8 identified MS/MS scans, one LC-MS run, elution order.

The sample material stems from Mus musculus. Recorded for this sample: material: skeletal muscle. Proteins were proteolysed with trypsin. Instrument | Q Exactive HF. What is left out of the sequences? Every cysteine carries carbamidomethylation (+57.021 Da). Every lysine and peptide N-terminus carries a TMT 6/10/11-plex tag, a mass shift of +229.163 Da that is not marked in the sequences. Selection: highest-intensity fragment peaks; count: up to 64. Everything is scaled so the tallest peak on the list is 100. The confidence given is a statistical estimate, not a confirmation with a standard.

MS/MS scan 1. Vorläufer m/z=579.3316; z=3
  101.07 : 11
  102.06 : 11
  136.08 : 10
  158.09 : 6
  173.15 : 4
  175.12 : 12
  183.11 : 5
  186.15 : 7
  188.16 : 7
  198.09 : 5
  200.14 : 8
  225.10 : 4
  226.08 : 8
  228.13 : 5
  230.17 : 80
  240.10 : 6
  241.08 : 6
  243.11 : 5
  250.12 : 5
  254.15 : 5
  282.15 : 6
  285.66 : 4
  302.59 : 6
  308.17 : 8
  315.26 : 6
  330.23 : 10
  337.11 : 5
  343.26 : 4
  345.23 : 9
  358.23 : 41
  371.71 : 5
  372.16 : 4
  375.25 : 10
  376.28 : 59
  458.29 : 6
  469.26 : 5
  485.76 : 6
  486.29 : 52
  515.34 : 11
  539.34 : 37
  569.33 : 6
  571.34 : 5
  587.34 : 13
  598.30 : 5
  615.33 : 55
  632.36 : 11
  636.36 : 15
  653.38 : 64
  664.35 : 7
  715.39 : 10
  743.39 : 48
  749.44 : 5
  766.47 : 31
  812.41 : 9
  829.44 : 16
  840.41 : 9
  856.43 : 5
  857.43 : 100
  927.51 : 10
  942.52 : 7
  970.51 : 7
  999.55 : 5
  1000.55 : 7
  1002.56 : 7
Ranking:
* QQEQNIINYK: 99%
Matched peaks: y1 at 376.28; y2 at 539.34; y3 at 653.38; y4 at 766.47; b1 at 358.23; b2 at 486.29; b3 at 615.33; b4 at 743.39; b5 at 857.43; b6 at 970.51; y3-NH3 at 636.36; y4-NH3 at 749.44; b2-NH3 at 469.26; b3-NH3 at 598.30; b5-NH3 at 840.41; a1 at 330.23; a2 at 458.29; a3 at 587.34; a4 at 715.39; a5 at 829.44; a6 at 942.52; internal NI-CO at 200.14; internal NI at 228.13; internal QN at 243.11; Q immonium at 101.07; E immonium at 102.06; Y immonium at 136.08; whole tag at 230.17

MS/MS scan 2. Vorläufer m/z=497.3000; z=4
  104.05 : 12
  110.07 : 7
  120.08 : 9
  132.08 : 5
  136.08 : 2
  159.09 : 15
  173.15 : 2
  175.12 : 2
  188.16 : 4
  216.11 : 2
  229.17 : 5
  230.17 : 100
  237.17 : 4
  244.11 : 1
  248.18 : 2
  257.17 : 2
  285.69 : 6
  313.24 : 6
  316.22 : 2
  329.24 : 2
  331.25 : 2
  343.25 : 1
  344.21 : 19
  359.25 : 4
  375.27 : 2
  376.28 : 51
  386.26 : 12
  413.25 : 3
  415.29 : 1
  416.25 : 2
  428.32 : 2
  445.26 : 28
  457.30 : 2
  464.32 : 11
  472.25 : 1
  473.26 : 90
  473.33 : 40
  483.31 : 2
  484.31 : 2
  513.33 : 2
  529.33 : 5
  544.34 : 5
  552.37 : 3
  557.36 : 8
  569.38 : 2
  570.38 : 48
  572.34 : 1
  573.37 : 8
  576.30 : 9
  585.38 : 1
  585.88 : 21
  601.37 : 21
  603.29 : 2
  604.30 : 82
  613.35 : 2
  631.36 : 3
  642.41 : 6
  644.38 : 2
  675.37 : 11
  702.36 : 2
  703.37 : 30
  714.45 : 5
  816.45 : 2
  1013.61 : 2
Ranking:
* NEMVIGWKPPK: 90%
Matched peaks: y1 at 376.28; y2 at 473.33; y2²⁺ at 237.17; y3 at 570.38; y3²⁺ at 285.69; y4²⁺ at 464.32; y5²⁺ at 557.36; y6²⁺ at 585.88; y7²⁺ at 642.41; b1 at 344.21; b2 at 473.26; b3 at 604.30; b4 at 703.37; b5 at 816.45; y1-NH3 at 359.25; y3-H2O at 552.37; a1 at 316.22; a2 at 445.26; a3 at 576.30; a4 at 675.37; internal GW-CO at 216.11; internal GW at 244.11; internal WK at 544.34; internal GWK at 601.37; internal IGWK at 714.45; M immonium at 104.05; W immonium at 159.09; whole tag at 230.17

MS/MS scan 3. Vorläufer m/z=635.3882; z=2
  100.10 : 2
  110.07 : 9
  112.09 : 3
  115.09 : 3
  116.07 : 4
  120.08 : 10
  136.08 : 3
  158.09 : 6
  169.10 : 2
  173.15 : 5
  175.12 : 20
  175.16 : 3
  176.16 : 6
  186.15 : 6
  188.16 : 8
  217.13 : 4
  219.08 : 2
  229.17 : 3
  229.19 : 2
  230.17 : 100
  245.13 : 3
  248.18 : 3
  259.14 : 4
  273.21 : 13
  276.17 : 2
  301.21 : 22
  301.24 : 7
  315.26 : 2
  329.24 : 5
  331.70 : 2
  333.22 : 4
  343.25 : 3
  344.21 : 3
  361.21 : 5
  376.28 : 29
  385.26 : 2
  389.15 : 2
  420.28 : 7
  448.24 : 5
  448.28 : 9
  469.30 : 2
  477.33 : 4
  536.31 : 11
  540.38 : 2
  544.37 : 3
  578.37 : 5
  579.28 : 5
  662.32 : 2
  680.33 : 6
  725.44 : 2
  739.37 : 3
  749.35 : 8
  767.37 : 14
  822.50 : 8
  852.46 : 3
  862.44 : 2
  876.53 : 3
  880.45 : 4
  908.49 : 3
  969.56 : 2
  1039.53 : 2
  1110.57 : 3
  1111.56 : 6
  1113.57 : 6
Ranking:
* AFPFTTK: 99%
Matched peaks: y1 at 376.28; y2 at 477.33; y3 at 578.37; y4 at 725.44; y5 at 822.50; y6 at 969.56; b1 at 301.21; b2 at 448.28; a1 at 273.21; a2 at 420.28; F immonium at 120.08; whole tag at 230.17
Likely interfering peptide: MSMTSILTR [z=2] - y1 at 175.12; y2 at 276.17; b2 at 448.24; b3 at 579.28; b4 at 680.33; b5 at 767.37; b6 at 880.45; y8 at 908.49

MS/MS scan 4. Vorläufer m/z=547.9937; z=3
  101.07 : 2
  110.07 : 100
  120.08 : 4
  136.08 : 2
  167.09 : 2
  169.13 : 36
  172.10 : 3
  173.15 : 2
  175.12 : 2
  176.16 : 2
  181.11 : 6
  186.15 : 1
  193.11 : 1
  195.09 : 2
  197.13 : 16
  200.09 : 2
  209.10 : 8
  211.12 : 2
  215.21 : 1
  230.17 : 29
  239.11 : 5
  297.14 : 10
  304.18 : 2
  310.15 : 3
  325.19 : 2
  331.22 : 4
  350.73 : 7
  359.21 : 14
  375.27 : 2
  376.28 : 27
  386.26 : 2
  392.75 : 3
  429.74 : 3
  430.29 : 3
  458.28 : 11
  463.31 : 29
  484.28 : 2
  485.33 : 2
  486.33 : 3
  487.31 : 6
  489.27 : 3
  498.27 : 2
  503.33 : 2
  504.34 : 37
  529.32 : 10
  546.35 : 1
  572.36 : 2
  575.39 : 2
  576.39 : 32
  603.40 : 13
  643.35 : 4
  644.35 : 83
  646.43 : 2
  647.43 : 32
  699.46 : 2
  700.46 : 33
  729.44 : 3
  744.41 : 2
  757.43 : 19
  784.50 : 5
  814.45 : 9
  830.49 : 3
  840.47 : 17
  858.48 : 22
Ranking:
* EVADITHALSK: 99%
Matched peaks: y1 at 376.28; y2 at 463.31; y3 at 576.39; y4 at 647.43; y5 at 784.50; y5²⁺ at 392.75; b1 at 359.21; b2 at 458.28; b3 at 529.32; b4 at 644.35; b5 at 757.43; b6 at 858.48; b7²⁺ at 498.27; b6-H2O at 840.47; b7-H2O²⁺ at 489.27; a1 at 331.22; a2 at 430.29; a5 at 729.44; a6 at 830.49; internal HA-CO at 181.11; internal HA at 209.10; internal TH-CO at 211.12; internal TH at 239.11; internal THA at 310.15; H immonium at 110.07; whole tag at 230.17

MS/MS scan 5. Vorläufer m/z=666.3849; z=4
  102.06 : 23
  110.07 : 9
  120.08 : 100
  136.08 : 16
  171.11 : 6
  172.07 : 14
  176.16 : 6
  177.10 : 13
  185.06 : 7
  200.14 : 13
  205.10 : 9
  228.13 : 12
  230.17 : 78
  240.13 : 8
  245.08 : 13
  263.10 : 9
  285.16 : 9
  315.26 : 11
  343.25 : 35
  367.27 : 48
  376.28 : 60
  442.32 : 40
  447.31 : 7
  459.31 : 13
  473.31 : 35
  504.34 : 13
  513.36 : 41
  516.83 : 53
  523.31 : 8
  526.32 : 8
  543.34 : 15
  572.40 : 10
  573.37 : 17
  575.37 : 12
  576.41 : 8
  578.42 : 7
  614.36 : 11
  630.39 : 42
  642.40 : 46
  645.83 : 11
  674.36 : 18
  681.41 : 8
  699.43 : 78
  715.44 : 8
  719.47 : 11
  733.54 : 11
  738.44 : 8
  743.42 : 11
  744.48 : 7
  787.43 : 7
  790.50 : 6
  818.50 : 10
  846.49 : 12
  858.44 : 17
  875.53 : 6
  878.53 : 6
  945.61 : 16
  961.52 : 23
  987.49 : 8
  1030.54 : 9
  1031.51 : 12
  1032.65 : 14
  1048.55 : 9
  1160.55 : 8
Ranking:
* LVAEGFDSANGINISPDKK: 99%
Matched peaks: y1 at 376.28; y2 at 733.54; y2²⁺ at 367.27; y4 at 945.61; y4²⁺ at 473.31; y5 at 1032.65; y5²⁺ at 516.83; y6²⁺ at 573.37; y7²⁺ at 630.39; y9²⁺ at 715.44; b1 at 343.25; b2 at 442.32; b3 at 513.36; b4 at 642.40; b5 at 699.43; b6 at 846.49; b7 at 961.52; b8 at 1048.55; b5-H2O at 681.41; b8-H2O at 1030.54; a1 at 315.26; a6 at 818.50; internal VA at 171.11; internal NG at 172.07; internal GF-CO at 177.10; internal IN-CO at 200.14; internal GF at 205.10; internal IN at 228.13; internal FD at 263.10; internal NGI at 285.16; E immonium at 102.06; F immonium at 120.08; whole tag at 230.17

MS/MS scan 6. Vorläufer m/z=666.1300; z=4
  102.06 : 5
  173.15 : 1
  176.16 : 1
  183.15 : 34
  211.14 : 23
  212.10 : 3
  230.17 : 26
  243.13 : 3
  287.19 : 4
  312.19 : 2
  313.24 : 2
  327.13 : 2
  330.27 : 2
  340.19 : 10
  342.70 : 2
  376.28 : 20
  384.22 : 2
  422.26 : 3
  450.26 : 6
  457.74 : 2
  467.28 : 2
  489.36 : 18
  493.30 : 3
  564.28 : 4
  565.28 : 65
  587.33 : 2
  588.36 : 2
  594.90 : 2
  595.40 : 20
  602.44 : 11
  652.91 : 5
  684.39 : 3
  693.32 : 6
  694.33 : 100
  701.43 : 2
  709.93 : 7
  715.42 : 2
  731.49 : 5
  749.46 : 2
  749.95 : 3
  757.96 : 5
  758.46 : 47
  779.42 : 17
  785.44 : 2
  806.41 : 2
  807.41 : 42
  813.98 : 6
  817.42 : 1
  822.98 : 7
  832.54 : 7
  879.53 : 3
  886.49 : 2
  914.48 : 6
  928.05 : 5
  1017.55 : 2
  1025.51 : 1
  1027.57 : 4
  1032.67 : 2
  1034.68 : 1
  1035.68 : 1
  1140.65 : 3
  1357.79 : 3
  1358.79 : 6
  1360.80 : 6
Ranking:
* GYDEIPLEPNDKTEILK: 99%
Matched peaks: y1 at 376.28; y2 at 489.36; y3 at 602.44; y4 at 731.49; y5 at 832.54; y6²⁺ at 595.40; y7²⁺ at 652.91; y8²⁺ at 709.93; y9²⁺ at 758.46; y10²⁺ at 822.98; y11²⁺ at 879.53; y12²⁺ at 928.05; b1 at 287.19; b2 at 450.26; b3 at 565.28; b4 at 694.33; b5 at 807.41; b7 at 1017.55; y9-H2O²⁺ at 749.46; y9-NH3²⁺ at 749.95; y10-H2O²⁺ at 813.98; a2 at 422.26; a5 at 779.42; internal IP-CO at 183.15; internal IP at 211.14; internal PN at 212.10; internal EI at 243.13; internal PND at 327.13; internal EIP at 340.19; internal NDK at 587.33; internal KTE at 588.36; internal PNDK at 684.39; internal PNDKT at 785.44; internal PNDKTE at 914.48; E immonium at 102.06; whole tag at 230.17

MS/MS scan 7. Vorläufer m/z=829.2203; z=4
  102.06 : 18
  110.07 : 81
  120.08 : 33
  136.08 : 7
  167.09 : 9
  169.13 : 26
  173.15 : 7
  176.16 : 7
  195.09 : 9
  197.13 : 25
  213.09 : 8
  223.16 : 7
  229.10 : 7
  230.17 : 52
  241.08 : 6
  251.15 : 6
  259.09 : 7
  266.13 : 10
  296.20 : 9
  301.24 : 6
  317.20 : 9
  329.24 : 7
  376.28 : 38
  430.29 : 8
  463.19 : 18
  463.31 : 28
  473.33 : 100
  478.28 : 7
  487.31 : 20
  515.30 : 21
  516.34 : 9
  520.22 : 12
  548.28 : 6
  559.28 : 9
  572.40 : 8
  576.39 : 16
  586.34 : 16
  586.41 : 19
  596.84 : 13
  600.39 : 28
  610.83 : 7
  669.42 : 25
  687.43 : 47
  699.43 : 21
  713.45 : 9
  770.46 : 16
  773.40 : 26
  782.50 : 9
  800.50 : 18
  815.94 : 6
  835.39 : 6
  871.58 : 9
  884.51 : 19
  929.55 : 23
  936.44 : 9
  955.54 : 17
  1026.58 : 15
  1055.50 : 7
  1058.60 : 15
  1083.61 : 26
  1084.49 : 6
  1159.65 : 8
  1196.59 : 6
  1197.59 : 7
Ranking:
* SLGLSLEETPVVFENVSFHQATILPK: 99%
Matched peaks: y1 at 376.28; y2 at 473.33; y3 at 586.41; y6 at 871.58; b1 at 317.20; b2 at 430.29; b3 at 487.31; b4 at 600.39; b5 at 687.43; b6 at 800.50; b7 at 929.55; b8 at 1058.60; b9 at 1159.65; b5-H2O at 669.42; b6-H2O at 782.50; a4 at 572.40; internal PV-CO at 169.13; internal PV at 197.13; internal EE-H2O at 241.08; internal EE at 259.09; internal HQ at 266.13; internal PVV at 296.20; E immonium at 102.06; H immonium at 110.07; F immonium at 120.08; whole tag at 230.17

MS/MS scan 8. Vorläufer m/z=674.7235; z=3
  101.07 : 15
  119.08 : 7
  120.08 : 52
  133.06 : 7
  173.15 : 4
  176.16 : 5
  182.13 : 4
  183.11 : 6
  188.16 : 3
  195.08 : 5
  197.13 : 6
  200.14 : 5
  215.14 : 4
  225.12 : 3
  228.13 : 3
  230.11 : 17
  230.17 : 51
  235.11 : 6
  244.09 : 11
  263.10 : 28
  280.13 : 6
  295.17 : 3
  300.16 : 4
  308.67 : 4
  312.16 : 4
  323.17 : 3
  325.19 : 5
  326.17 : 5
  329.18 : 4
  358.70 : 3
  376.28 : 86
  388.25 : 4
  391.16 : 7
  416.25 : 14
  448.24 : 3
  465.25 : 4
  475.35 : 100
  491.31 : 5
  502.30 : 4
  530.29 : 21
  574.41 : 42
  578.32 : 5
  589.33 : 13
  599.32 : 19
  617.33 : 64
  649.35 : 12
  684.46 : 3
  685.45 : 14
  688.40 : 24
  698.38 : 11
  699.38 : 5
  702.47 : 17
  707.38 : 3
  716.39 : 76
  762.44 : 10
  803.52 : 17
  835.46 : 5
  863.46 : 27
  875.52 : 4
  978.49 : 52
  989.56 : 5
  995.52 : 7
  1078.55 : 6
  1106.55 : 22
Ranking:
* WNSVFDQLTQVVK: 99%
Matched peaks: y1 at 376.28; y2 at 475.35; y3 at 574.41; y4 at 702.47; y5 at 803.52; b1 at 416.25; b2 at 530.29; b3 at 617.33; b4 at 716.39; b5 at 863.46; b6 at 978.49; b7 at 1106.55; y4-H2O at 684.46; y4-NH3 at 685.45; b3-H2O at 599.32; b4-H2O at 698.38; a1 at 388.25; a2 at 502.30; a3 at 589.33; a4 at 688.40; a7 at 1078.55; internal LT-H2O at 197.13; internal QV-CO at 200.14; internal LT at 215.14; internal QV at 228.13; internal TQ at 230.11; internal FD-CO at 235.11; internal DQ at 244.09; internal FD at 263.10; internal TQV at 329.18; internal FDQ at 391.16; Q immonium at 101.07; F immonium at 120.08; whole tag at 230.17